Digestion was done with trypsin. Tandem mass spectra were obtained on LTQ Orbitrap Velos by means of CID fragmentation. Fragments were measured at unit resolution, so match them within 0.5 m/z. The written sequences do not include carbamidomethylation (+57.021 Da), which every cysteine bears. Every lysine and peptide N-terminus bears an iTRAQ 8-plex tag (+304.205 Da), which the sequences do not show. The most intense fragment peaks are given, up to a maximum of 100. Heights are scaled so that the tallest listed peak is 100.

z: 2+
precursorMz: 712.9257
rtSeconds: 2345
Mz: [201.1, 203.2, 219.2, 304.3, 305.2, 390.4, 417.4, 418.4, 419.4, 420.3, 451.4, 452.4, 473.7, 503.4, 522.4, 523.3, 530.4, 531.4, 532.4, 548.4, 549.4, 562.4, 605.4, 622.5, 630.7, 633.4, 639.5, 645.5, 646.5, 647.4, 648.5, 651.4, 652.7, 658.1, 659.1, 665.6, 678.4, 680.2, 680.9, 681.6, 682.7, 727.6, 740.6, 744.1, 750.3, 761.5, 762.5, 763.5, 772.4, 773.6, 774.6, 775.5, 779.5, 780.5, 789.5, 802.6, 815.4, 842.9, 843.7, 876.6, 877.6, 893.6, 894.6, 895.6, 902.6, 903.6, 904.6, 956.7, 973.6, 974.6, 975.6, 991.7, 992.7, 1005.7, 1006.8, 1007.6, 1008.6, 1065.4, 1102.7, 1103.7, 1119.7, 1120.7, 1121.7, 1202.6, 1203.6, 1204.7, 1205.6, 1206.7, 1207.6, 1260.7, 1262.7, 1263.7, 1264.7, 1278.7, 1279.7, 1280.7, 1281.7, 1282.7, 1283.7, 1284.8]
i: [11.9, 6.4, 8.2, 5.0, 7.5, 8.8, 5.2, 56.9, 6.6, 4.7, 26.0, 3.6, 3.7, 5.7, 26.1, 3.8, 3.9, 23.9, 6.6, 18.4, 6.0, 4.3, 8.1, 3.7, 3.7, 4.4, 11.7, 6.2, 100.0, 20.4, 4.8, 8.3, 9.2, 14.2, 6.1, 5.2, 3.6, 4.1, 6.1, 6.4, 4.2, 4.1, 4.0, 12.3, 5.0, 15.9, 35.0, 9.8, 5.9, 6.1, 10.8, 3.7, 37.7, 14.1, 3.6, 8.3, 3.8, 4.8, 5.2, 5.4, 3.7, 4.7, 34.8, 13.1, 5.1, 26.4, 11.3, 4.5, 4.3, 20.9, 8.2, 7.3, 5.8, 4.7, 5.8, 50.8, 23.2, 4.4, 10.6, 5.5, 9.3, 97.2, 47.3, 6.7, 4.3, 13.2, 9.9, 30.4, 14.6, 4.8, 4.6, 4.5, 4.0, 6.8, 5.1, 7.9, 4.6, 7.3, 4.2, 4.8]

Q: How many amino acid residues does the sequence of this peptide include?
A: Number of residues: 7.

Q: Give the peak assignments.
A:
y1 +K 451.4
y2 +A 522.4
y3 +E 651.4
y4 +Q 779.5
y5 +D 894.6
y6 +L 1007.6
b1 +L 418.4
b2 +L 531.4
b3 +D 646.5
b4 +Q 774.6
b5 +E 903.6
b6 +A 974.6
y3-18 633.4
y4-18 761.5
y4-17 762.5
y5-18 876.6
b6-18 956.7
a1 390.4
a2 503.4
b1 M+1 419.4
y1 M+1 452.4
y2 M+1 523.3
b2 M+1 532.4
b3 M+1 647.4
y4-17 M+1 763.5
b4 M+1 775.5
y4 M+1 780.5
y5 M+1 895.6
b5 M+1 904.6
b6 M+1 975.6
y6 M+1 1008.6

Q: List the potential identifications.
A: LLDQEAK - fairly confident, 90%

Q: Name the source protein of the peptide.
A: Golgin subfamily A member 4 (Golga4, Q5U4E6, Rattus norvegicus), residues 1015 to 1021.

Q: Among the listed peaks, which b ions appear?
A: b1, b2, b3, b4, b5 and b6.

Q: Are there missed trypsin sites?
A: Missed cleavages: none.